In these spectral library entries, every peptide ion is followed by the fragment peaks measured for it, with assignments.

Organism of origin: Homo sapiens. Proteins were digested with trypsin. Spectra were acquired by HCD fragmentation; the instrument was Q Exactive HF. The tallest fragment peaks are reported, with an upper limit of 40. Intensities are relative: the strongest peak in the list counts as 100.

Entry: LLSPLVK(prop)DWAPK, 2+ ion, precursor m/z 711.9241
m/z: 101.072; abundance: 21
m/z: 110.072; abundance: 20
m/z: 120.082; abundance: 100
m/z: 129.103; abundance: 42; annotation: y1-H2O
m/z: 136.076; abundance: 20
m/z: 140.108; abundance: 78
m/z: 147.114; abundance: 17; annotation: y1
m/z: 157.134; abundance: 19
m/z: 175.120; abundance: 37
m/z: 183.150; abundance: 20; annotation: int. PL-CO
m/z: 187.145; abundance: 23
m/z: 199.181; abundance: 69; annotation: a2
m/z: 201.125; abundance: 18; annotation: int. LS
m/z: 211.145; abundance: 25; annotation: int. PL
m/z: 215.140; abundance: 20
m/z: 227.176; abundance: 54; annotation: b2
m/z: 244.167; abundance: 92; annotation: y2
m/z: 258.109; abundance: 26
m/z: 298.177; abundance: 21; annotation: y3-NH3
m/z: 303.260; abundance: 20
m/z: 501.285; abundance: 25; annotation: y4
m/z: 506.228; abundance: 18
m/z: 555.322; abundance: 63; annotation: y9++
m/z: 598.841; abundance: 18; annotation: y10++
m/z: 616.312; abundance: 19; annotation: y5
m/z: 685.384; abundance: 18
m/z: 800.432; abundance: 51; annotation: y6
m/z: 810.459; abundance: 25
m/z: 890.490; abundance: 29
m/z: 899.503; abundance: 47; annotation: y7
m/z: 923.538; abundance: 20
m/z: 926.003; abundance: 22
m/z: 994.578; abundance: 23; annotation: y8-H2O
m/z: 999.547; abundance: 29
m/z: 1012.588; abundance: 21; annotation: y8
m/z: 1055.049; abundance: 23
m/z: 1063.572; abundance: 20
m/z: 1109.641; abundance: 44; annotation: y9
m/z: 1196.669; abundance: 32; annotation: y10
m/z: 1322.753; abundance: 17
Match confidence: 0.90